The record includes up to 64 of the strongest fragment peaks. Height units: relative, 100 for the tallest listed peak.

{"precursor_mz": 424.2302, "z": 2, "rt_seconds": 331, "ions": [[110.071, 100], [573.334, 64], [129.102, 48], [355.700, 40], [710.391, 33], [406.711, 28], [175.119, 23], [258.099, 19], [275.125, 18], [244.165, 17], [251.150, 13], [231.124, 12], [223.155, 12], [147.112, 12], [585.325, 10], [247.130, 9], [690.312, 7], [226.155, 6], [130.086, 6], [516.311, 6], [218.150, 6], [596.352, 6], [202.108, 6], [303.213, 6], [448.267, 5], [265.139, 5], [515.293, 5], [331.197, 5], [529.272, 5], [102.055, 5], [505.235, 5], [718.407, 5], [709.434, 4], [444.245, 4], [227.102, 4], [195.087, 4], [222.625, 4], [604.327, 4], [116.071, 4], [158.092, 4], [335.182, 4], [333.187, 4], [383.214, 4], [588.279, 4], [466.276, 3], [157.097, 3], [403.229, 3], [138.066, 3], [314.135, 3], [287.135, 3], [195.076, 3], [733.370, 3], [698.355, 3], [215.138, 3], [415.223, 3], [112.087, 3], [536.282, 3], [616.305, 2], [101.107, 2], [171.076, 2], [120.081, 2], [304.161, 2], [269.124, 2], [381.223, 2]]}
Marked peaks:
* 175.119 = y1
* 304.161 = y2
* 403.229 = y3
* 516.311 = y4
* 573.334 = y5
* 710.391 = y6
* 355.700 = y6^2
* 275.125 = b2
* 158.092 = y1-NH3
* 287.135 = y2-NH3
* 314.135 = b3-H2O
* 247.130 = a2
* 415.223 = parent-H2O^2
* 195.087 = HG internal
* 102.055 = imm. E
* 110.071 = imm. H
* 112.087 = imm. R-NH3
Putative peptide: HHGLVER
ID confidence: 99%
Not ruled out: n/a
PTMs: none | Formula: C36H58N14O10 | Calculated mass: 846.4460 Da | Precursor error: -0.2 ppm | Backbone bonds with an ion: 6 of 6 | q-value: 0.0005 | Residues whose order the peaks leave open: none

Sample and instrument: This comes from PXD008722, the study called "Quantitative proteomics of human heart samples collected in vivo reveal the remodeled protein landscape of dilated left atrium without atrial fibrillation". The sample was taken from Homo sapiens. Experimental condition: material: right atrium biopsy; clinical group: mitral valve regurgitation; fraction: 2. Proteins were cut into peptides with trypsin. The measurements used Q Exactive as the mass spectrometer and HCD for fragmentation.